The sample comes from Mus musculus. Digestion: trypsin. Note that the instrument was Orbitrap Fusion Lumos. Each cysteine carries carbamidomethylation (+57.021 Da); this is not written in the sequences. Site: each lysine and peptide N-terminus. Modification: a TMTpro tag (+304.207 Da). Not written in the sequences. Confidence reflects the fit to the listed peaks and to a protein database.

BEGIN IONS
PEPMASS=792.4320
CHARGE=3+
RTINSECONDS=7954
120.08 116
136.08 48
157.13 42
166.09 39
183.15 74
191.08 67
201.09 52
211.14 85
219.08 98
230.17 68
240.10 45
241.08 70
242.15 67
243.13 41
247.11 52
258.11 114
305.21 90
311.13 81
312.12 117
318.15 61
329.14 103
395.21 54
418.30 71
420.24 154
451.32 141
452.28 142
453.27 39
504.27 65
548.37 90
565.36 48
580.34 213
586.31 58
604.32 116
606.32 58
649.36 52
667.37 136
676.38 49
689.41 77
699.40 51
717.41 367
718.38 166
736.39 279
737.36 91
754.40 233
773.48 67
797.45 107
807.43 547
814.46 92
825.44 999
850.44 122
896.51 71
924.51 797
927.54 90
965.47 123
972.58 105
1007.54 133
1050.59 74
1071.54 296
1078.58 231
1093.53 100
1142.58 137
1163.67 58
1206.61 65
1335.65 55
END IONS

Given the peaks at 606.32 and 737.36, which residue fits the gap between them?
Between the peaks lies a gap of 131.04, matching methionine (M), for which the residue mass is 131.04.

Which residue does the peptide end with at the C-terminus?
Arginine [R].

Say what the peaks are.
606.32 (y6+); 737.36 (y7+ +M); 850.44 (y8+ +I); 965.47 (y9+ +D); 1093.53 (y10+ +Q); 1206.61 (y11+ +L); 1335.65 (y12+ +E); 420.24 (b1+ +D); 604.32 (b3+ +PS); 717.41 (b4+ +L); 814.46 (b5+ +P); 927.54 (b6+ +L); 586.31 (b3-H2O+); 699.40 (b4-H2O+); 689.41 (a4+); 305.21 (cleaved tag)

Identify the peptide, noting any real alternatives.
DPSLPLLELQDIMTSVSGR - 0.99